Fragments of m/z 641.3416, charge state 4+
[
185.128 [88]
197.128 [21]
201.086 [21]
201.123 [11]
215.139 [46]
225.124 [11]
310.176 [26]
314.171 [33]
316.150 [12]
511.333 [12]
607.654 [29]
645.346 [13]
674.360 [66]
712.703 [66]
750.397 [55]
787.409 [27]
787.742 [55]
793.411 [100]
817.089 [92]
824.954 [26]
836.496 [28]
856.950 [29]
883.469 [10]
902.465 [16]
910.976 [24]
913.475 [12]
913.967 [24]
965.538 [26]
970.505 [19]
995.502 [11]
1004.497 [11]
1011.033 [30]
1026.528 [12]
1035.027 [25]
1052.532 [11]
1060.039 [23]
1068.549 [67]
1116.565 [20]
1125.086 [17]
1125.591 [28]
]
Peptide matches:
1) LAEIDSLGDLVSRREEELLNYK (high, 90%)
Elemental formula: C111H184N30O39 | Error: +1.4 ppm | Explained intensity: 67% | Bond coverage: 9 of 21 | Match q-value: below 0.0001 | Protein match: DNA-directed RNA polymerase subunit alpha (rpoA, Q8KAJ8) | Taxon: Chlorobaculum tepidum | Observed mass: 2561.337 Da | Residues whose order the peaks leave open: G8-D9, L10-N20, Y21-K22
Assigned peaks:
y20^3 793.411
y21^3 817.089
b2 185.128
y18^2 1068.549
y17^3 674.360
y18^3 712.703
y19^3 750.397
b3 314.171
y17^2 1011.033
y15^3 607.654
y19^2 isotope 1125.591
y13^2 824.954
y2 310.176
y15^2 910.976
y18-NH3^2 1060.039
internal-AE 201.086
y19^2 1125.086
y15-NH3^2 902.465
y16^3 645.346
internal-IDS 316.150
internal-SL 201.123

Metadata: Origin (species): Chlorobaculum tepidum TLS. Experimental condition: material: whole cell lysate; time: 40 hours post incubation. Digested with trypsin. The method of fragmentation was HCD.